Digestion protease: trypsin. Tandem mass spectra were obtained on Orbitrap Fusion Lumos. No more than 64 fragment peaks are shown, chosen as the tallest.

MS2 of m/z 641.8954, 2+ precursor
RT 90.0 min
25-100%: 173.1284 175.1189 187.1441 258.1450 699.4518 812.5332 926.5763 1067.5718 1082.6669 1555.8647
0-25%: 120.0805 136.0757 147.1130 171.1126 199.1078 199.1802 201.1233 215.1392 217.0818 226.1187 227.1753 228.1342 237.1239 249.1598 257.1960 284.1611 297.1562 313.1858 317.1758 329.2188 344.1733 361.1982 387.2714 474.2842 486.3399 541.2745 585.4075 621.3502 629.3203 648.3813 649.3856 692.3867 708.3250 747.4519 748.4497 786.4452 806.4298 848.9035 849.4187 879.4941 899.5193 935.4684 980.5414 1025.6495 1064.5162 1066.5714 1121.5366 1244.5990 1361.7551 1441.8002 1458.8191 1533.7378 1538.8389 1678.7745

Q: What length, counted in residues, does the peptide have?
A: It has 12 residues.

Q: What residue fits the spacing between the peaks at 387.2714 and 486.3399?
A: The gap comes to 99.0685. The residue that fits is valine (V), residue mass 99.0684.

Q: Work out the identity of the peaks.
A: 175.12 = y1 | 387.27 = y3 | 486.34 = y4 | 585.41 = y5 | 699.45 = y6 | 812.53 = y7 | 926.58 = y8 | 1025.65 = y9 | 1082.67 = y10 | 201.12 = b2 | 258.15 = b3 | 879.49 = b9-17 | 173.13 = a2 | 171.11 = int. IG | 228.13 = int. NL | 313.19 = int. NVV

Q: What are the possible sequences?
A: SIGVNLNVVLVR
Conf.: 0.99

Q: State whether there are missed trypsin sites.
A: No, none.